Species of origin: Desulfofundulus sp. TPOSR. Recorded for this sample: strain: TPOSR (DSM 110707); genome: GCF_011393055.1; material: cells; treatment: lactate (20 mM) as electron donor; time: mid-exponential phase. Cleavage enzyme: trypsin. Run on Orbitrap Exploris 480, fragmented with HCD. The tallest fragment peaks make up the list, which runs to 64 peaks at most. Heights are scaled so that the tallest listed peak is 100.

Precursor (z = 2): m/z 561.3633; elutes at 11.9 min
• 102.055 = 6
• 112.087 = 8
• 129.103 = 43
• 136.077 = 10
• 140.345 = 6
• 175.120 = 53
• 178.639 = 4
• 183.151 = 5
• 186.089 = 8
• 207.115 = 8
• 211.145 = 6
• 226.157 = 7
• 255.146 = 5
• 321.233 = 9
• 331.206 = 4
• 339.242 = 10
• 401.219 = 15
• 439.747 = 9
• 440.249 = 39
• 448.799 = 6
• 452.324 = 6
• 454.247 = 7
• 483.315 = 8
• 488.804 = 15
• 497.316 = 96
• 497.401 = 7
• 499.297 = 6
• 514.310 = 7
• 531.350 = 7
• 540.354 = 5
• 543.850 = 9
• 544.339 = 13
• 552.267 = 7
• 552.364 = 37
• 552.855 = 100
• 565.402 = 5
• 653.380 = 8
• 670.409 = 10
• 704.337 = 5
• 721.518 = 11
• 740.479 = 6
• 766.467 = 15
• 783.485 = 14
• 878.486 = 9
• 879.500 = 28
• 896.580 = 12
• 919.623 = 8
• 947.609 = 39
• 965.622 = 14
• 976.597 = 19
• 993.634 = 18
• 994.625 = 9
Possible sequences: {"KPIILRPER": 0.99}
Chemical formula: C51H92N16O12
Precursor error: +3.5 ppm
Bond coverage: 7 of 8
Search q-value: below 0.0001
Protein match: Phenylalanine--tRNA ligase beta subunit (pheT, A0A1M6F6K9)
Protein positions: 412-420
Observed mass: 1120.712 Da
Stretches of unproven order: P7-E8
Assigned peaks:
102.055: immonium E
112.087: immonium R-NH3
175.120: y1
183.151: internal PI-CO
211.145: internal PI
226.157: b2
321.233: b3-H2O
339.242: b3
401.219: y3
448.799: y7(2+)
452.324: b4
488.804: y8-NH3(2+)
497.316: y8(2+)
552.364: prec-H2O(2+)
552.855: prec-NH3(2+)
565.402: b5
653.380: y5-NH3
670.409: y5
721.518: b6
766.467: y6-NH3
783.485: y6
896.580: y7
919.623: a8
947.609: b8
976.597: y8-NH3
993.634: y8